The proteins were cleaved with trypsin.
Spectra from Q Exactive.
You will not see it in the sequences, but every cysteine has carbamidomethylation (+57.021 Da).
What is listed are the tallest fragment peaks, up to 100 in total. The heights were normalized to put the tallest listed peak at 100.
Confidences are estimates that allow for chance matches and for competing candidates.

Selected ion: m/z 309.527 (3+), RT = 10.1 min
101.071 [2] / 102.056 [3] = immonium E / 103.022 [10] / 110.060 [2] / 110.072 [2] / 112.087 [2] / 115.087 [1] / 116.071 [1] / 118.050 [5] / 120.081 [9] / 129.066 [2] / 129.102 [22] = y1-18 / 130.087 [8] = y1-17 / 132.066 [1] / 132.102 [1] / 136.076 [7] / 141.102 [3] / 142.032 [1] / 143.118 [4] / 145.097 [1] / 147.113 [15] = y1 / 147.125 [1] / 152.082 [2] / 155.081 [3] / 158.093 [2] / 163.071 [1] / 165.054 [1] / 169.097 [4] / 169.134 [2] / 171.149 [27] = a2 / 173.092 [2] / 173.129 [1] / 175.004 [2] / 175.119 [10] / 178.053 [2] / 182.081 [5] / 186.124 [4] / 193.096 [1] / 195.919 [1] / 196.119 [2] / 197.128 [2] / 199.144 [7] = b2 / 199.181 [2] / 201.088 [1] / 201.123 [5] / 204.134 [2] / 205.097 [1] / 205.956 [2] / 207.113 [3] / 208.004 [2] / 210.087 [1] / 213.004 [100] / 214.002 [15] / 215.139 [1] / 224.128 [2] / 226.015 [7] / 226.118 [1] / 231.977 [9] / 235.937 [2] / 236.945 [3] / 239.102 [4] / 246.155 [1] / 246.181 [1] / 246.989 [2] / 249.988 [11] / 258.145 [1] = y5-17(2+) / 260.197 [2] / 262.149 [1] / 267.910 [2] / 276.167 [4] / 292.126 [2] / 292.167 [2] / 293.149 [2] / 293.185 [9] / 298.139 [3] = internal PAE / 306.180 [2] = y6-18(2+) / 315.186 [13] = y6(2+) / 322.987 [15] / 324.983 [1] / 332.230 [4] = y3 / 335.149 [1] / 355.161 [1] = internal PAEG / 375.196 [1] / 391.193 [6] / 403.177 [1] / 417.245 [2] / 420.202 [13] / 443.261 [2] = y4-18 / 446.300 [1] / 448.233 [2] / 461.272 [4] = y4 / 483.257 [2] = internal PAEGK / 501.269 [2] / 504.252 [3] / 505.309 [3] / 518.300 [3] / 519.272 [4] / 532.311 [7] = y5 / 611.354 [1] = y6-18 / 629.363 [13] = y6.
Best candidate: VVVPAEGKK (99%)
PTMs: none
Calculated mass: 925.5597 Da
Residues the ladder does not order: G7-K8